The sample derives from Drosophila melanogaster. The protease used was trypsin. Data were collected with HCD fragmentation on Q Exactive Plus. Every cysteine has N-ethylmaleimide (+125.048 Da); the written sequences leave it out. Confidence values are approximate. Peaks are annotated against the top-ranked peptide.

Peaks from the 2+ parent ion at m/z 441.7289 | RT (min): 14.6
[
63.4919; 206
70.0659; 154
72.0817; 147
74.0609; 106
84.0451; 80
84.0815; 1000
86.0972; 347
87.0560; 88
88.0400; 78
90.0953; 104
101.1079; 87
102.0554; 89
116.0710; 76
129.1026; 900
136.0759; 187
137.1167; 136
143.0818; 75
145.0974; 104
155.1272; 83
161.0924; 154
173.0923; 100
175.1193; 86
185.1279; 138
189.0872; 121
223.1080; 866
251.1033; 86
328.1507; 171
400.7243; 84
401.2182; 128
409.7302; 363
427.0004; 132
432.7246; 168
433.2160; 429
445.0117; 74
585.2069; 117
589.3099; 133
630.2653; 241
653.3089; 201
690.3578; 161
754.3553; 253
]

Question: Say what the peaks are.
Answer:
* 175.1193 = y(1)
* 653.3089 = y(5)
* 754.3553 = y(6)
* 589.3099 = y(5)-CH4SO
* 690.3578 = y(6)-CH4SO
* 101.1079 = a(1)
* 409.7302 = precursor-CH4SO++
* 432.7246 = precursor-H2O++
* 433.2160 = precursor-NH3++
* 70.0659 = Imm-P
* 74.0609 = Imm-T
* 84.0815 = Imm-K-NH3

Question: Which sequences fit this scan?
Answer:
1) KTSM[Oxidation]FPR - 98%

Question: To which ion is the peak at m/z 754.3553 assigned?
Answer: m/z 754.3553 is y(6): the last 6 residues (TSMFPR), charge 1+.